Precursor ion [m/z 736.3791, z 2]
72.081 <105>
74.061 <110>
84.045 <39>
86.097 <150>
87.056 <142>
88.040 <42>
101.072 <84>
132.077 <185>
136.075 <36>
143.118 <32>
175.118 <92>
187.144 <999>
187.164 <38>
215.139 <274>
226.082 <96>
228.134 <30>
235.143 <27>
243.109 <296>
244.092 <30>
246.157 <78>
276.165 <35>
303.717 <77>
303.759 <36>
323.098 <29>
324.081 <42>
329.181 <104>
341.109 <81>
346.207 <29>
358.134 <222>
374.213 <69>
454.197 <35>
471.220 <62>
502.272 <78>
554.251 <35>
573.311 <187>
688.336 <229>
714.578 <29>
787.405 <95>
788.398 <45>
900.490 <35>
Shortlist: {"TINQDLVDAQQAR": "near certain, 99%"}
Precursor mass error: +0.7 ppm
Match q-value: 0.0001
Protein match: DNA topoisomerase 1 (topA, A0ABM9MSQ1)
Location: 151-163
Observed mass: 1470.744 Da
Order not shown by the fragments: T1-I2, Q4-D5
Identified fragments:
72.081 <105> immonium V
74.061 <110> a1
84.045 <39> immonium Q-NH3
86.097 <150> immonium L/I
87.056 <142> immonium N
88.040 <42> immonium D
101.072 <84> immonium Q
132.077 <185> none
136.075 <36> none
143.118 <32> none
175.118 <92> y1
187.144 <999> a2
187.164 <38> none
215.139 <274> b2
226.082 <96> none
228.134 <30> int. IN
235.143 <27> none
243.109 <296> int. NQ
244.092 <30> int. QD
246.157 <78> y2
276.165 <35> none
303.717 <77> none
303.759 <36> none
323.098 <29> none
324.081 <42> none
329.181 <104> b3
341.109 <81> none
346.207 <29> none
358.134 <222> int. NQD
374.213 <69> y3
454.197 <35> none
471.220 <62> int. INQD
502.272 <78> y4
554.251 <35> b5-H2O
573.311 <187> y5
688.336 <229> y6
714.578 <29> none
787.405 <95> y7
788.398 <45> none
900.490 <35> y8

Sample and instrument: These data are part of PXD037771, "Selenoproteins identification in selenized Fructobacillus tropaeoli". Species sampled: Fructobacillus tropaeoli. The sample: strain: CRL 2034; material: cell-free extract; medium: MRSf; time: 24 h growth; extract: size-exclusion chromatography selenium peak fraction, trypsin digest. The protease used was trypsin. The mass spectrometer used was Q Exactive HF, with HCD as the fragmentation method.